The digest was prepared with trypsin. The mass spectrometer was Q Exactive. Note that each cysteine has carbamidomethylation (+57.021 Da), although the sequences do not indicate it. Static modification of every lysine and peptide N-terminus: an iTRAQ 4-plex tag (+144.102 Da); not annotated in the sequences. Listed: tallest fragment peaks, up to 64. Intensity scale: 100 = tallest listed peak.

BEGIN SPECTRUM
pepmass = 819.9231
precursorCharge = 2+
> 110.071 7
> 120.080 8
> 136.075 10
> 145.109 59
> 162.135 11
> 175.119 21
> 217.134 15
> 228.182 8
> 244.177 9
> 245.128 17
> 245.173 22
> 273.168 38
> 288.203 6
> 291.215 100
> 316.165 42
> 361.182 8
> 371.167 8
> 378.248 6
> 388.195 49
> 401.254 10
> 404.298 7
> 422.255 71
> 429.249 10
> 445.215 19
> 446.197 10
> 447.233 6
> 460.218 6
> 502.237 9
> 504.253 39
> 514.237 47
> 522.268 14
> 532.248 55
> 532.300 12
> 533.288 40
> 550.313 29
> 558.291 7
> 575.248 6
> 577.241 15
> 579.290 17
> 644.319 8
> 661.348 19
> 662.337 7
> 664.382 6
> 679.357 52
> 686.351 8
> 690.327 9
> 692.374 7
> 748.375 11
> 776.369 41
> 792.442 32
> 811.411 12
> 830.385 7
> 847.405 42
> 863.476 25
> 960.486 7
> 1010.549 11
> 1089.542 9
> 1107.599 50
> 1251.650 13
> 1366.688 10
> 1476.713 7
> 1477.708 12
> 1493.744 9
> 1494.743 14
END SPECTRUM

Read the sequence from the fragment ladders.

Neutral mass 1637.832 Da (precursor m/z 819.9231, 2+).

y ions: C-terminus first, starting mass water plus a proton (19.018):
y1 291.215: +272.197 = K(+144.10)
y2 422.255: +131.040 = M
y3 550.313: +128.058 = Q
y4 679.357: +129.044 = E
y5 792.442: +113.085 = L/I
y6 863.476: +71.034 = A
y7 1010.549: +147.073 = F
y8 1107.599: +97.050 = P
y10 1251.650: +144.051 = tentatively G + S, order unknown
y11 1366.688: +115.038 = D
End of the y ladder to MH+: 272.15 = Q with the terminal +144.10

From a start of one proton (1.007), the b ions read from the N-terminal end:
b1 273.168: +272.161 = Q with the terminal +144.10
b2 388.195: +115.027 = D
b3 445.215: +57.020 = G
b4 532.248: +87.033 = S
b6 776.369: +244.121 = tentatively F + P, or L/I + M, order unknown
b7 847.405: +71.036 = A
b8 960.486: +113.081 = L/I
b9 1089.542: +129.056 = E
Final b -> MH+ less water: 531.29 = a gap of unknown composition

QDGSPFAIEQMK matches; calculated mass 1637.833 Da. The masses do not tell L from I, so that choice is not read from the ladders.

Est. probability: 0.99
Peaks accounted for: 291.215 y1 +K; 422.255 y2 +M; 550.313 y3 +Q; 679.357 y4 +E; 792.442 y5 +I; 863.476 y6 +A; 1010.549 y7 +F; 1107.599 y8 +P; 1251.650 y10 +GS; 1366.688 y11 +D; 273.168 b1 +Q; 388.195 b2 +D; 445.215 b3 +G; 532.248 b4 +S; 776.369 b6 +PF; 847.405 b7 +A; 960.486 b8 +I; 1089.542 b9 +E; 532.300 y3-H2O; 533.288 y3-NH3; 661.348 y4-H2O; 662.337 y4-NH3; 371.167 b2-NH3; 514.237 b4-H2O; 830.385 b7-NH3; 245.173 a1; 504.253 a4; 748.375 a6; 811.411 p-NH3²⁺; 217.134 int(PF-CO); 245.128 int(PF); 316.165 int(PFA); 429.249 int(PFAI); 558.291 int(PFAIE); 686.351 int(PFAIEQ); 120.080 immonium F; 145.109 tag ion